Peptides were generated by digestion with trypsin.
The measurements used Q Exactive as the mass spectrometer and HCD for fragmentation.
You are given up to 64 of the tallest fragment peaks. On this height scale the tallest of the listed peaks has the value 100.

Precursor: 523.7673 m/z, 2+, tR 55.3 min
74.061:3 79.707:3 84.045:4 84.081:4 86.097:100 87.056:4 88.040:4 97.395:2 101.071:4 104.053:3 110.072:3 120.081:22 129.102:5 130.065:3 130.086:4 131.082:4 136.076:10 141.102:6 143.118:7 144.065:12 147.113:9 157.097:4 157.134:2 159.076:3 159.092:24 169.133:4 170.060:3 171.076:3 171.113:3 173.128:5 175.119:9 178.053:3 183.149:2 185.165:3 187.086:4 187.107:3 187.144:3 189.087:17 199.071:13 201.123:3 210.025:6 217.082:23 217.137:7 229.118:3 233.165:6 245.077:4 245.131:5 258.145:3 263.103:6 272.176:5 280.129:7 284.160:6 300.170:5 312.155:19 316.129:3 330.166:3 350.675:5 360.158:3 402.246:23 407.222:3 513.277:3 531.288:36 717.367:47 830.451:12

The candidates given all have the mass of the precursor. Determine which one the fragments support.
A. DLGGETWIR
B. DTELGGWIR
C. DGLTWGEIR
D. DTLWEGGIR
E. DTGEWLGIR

Selected: D, DTLWEGGIR. Count of matched b and y ions: 2 for A, 3 for B, 1 for C, 7 for D and 3 for E.

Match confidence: 99%
What each peak is:
ion	m/z
Imm-T	74.061
Imm-E-H2O	84.045
Imm-L/I	86.097
a1	88.040
int(GI-CO)	143.118
Imm-W	159.092
int(GI)	171.113
y1	175.119
a2	189.087
b2-H2O	199.071
b2	217.082
int(LW-CO)	272.176
int(LW)	300.170
b3-H2O	312.155
int(WE)	316.129
b3	330.166
y6-NH3^2+	350.675
y4	402.246
y5-H2O	513.277
y5	531.288
y6	717.367
y7	830.451